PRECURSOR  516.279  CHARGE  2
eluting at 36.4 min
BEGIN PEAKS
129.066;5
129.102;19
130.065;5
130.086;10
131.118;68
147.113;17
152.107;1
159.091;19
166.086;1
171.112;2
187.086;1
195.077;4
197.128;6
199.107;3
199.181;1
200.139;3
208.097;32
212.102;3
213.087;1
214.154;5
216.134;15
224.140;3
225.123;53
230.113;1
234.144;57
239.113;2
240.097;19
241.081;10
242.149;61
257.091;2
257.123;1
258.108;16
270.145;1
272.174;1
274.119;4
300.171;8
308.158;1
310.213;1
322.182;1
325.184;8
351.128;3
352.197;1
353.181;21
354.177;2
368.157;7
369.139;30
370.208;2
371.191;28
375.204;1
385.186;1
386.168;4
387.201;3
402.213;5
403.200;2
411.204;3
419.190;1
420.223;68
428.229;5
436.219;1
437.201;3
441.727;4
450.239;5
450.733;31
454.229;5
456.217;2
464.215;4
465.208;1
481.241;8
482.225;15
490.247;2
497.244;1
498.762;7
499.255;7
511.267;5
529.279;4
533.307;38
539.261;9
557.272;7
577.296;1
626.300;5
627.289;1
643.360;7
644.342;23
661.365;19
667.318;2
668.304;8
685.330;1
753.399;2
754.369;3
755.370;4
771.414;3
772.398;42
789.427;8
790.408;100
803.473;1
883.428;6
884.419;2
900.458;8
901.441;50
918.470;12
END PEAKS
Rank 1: LQQ(deam)QLWSK
P(correct): 0.99
Theoretical neutral mass: 1030.5447 Da; Intensity explained: 70%; Backbone bonds with an ion: 7 of 7; From protein: Polyprenol dehydrogenase (DHRSX, Q8N5I4); Species: Homo sapiens
Fragment annotation: y1-H2O 129.102; y1-NH3 130.086; y1 147.113; imm. W 159.091; a2 214.154; y2-H2O 216.134; b2-H2O 224.140; b2-NH3 225.123; int(QQ(deam)-CO) 230.113; y2 234.144; b2 242.149; int(QQ(deam)) 258.108; int(LW-CO) 272.174; int(WS) 274.119; int(LW) 300.171; y5-H2O^2 322.182; b3-H2O 353.181; b3 371.191; int(QQ(deam)Q) 386.168; int(LWS) 387.201; y3-H2O 402.213; y3-NH3 403.200; y3 420.223; int(QLW) 428.229; y7-H2O^2 450.733; b4-H2O 481.241; b4-NH3 482.225; b4 499.255; y4 533.307; int(Q(deam)QLW) 557.272; y5-H2O 643.360; y5-NH3 644.342; y5 661.365; y6-H2O 772.398; y6 790.408; y7-H2O 900.458; y7-NH3 901.441; y7 918.470

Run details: Organism(s): Homo sapiens. Proteins were cut into peptides with trypsin. The peptide ions were fragmented by HCD.